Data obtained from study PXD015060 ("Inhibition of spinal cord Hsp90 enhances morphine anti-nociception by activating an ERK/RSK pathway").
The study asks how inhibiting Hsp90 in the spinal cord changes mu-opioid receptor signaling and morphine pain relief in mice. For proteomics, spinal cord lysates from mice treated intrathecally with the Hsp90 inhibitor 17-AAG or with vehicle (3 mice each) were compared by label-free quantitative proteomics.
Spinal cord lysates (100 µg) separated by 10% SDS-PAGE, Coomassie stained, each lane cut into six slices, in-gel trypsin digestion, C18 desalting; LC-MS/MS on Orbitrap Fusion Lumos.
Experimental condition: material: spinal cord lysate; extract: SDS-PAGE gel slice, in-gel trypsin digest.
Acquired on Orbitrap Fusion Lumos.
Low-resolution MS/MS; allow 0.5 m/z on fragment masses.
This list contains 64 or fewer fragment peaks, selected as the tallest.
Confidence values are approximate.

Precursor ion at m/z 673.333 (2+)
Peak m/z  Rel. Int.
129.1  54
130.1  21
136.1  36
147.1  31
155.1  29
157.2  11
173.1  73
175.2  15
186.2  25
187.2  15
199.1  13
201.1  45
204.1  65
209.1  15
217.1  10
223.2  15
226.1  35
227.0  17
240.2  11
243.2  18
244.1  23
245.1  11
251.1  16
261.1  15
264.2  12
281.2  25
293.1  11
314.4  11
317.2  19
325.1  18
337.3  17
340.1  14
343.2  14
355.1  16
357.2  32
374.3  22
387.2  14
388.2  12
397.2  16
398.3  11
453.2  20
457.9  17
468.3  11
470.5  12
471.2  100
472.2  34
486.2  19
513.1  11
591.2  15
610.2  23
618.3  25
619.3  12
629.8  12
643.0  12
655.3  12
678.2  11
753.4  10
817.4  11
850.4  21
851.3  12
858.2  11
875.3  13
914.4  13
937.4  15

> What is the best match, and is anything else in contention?
[Ammonia-loss]-QNMENKFPGLGK 99%

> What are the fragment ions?
471.2 y_5; 204.1 y_2; 129.1 y_1-H2O; 226.1 b_2; 472.2 y_5 iso1; 357.2 b_3; 147.1 y_1; 618.3 y_6 or y_11++; 374.3 y_4; 453.2 y_5-H2O; 317.2 y_3; 486.2 b_4; 209.1 b_2-NH3; 340.1 b_3-NH3; 875.3 b_7

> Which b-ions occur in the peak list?
b2, b3, b4 and b7.